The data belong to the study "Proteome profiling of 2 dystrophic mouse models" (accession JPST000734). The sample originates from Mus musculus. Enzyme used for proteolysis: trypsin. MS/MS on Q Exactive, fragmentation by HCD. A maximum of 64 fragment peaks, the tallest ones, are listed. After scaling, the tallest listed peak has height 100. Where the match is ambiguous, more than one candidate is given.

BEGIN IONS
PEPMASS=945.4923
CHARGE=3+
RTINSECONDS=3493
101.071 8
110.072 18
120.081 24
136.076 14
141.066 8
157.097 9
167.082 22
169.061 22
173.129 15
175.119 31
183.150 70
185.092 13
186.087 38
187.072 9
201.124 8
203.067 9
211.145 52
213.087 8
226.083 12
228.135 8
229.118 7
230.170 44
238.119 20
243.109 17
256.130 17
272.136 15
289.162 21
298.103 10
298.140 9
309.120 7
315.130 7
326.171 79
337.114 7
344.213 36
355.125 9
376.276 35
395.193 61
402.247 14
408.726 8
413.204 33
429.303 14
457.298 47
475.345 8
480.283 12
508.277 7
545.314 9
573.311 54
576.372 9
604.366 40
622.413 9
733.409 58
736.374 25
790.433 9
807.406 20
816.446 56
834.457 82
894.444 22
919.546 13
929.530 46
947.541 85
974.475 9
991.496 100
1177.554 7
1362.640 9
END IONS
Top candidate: (tmt)-NLFETLPLDSIGQGEPSAYGNINR
Conf.: 99%
Modifications: a TMT 6/10/11-plex tag on the N-terminus
Formula: C122[13C]4H197N32[15N]O41
Precursor mass error: +3.6 ppm
Share of listed intensity explained: 85%
From protein: Xin actin-binding repeat-containing protein 1 (Xirp1, O70373)
Annotation:
101.071,immonium Q
120.081,immonium F
136.076,immonium Y
157.097,int(PS-CO)
167.082,int(PS-H2O)
169.061,int(GE-H2O)
173.129,int(SI-CO)
175.119,y1
183.150,int(LP-CO)
185.092,int(PS)
186.087,int(GQ)
187.072,int(GE)
201.124,int(SI)
203.067,int(DS)
211.145,int(LP)
228.135,int(NI)
229.118,int(LD)
230.170,intact tag
238.119,int(PSA-H2O)
243.109,int(GQG)
256.130,int(PSA)
272.136,y2-NH3
289.162,y2
315.130,int(QGE)
326.171,int(PLD)
344.213,b1
402.247,y3
413.204,int(PLDS)
429.303,a2
457.298,b2
573.311,y5
576.372,a3
604.366,b3
733.409,b4
736.374,y6
807.406,y7
816.446,b5-H2O
834.457,b5
894.444,y8
919.546,a6
929.530,b6-H2O
947.541,b6
974.475,y9-NH3
991.496,y9
1177.554,y11
1362.640,y13